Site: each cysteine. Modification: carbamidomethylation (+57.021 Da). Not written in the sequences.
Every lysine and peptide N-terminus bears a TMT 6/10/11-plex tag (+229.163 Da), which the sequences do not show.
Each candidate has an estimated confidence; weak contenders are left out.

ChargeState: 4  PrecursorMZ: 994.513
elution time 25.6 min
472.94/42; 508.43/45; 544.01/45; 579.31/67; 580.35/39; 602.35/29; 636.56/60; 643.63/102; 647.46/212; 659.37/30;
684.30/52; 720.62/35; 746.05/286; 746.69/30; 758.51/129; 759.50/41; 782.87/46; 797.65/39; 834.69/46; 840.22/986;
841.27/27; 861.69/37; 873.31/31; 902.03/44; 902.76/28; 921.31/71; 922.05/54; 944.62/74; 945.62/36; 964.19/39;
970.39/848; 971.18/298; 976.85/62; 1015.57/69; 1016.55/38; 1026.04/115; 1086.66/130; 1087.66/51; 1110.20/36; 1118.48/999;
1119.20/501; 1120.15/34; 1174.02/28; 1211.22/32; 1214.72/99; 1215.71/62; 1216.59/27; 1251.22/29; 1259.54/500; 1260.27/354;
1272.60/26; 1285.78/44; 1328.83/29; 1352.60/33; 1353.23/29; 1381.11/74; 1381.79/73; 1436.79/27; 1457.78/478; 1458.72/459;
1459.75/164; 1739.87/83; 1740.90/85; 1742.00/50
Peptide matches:
- AATEGVGEAAQGGEPGQPAQPPPQ(+0.98)PHPPPPQQQHK - 40%
- AATEGVGEAAQGGEPGQPAQPPPQPHPPPPQQQHK with an M+1 precursor - 25%
- AATEGVGEAAQGGEPGQPAQ(+0.98)PPPQPHPPPPQQQHK - 10%
- AATEGVGEAAQGGEPGQPAQPPPQPHPPPPQQ(+0.98)QHK - 5%
Observed mass: 3974.023 Da
Interpreted peaks (best match):
- b4, 602.35
- y9++, 643.63
- b5, 659.37
- y18+++, 746.05
- b6, 758.51
- b6 M+1, 759.50
- y21+++, 840.22
- y14++, 922.05
- b8, 944.62
- b9, 1015.57
- b9 M+1, 1016.55
- b10, 1086.66
- b10 M+1, 1087.66
- y18++, 1118.48
- y20++, 1211.22
- b11, 1214.72
- b11 M+1, 1215.71
- y21++, 1259.54
- y9, 1285.78
- b13, 1328.83
- b14, 1457.78
- b14 M+1, 1458.72
- b17, 1739.87
- b17 M+1, 1740.90

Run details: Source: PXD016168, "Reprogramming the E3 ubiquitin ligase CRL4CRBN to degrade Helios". The sample analysed here came from Homo sapiens. Recorded for this sample: run type: fraction series; strain: Jurkat; material: cells; health: T-cell acute lymphoblastic leukemia cell line; time: 4 hours; tmt channels: vehicle (DMSO) x3, ALV1 1 µM, ALV2 1 µM; fraction: 22. Proteins were cut into peptides with trypsin. The mass spectrometer used was Orbitrap Fusion Lumos, with CID as the fragmentation method. Fragment m/z values are accurate only to about 0.5.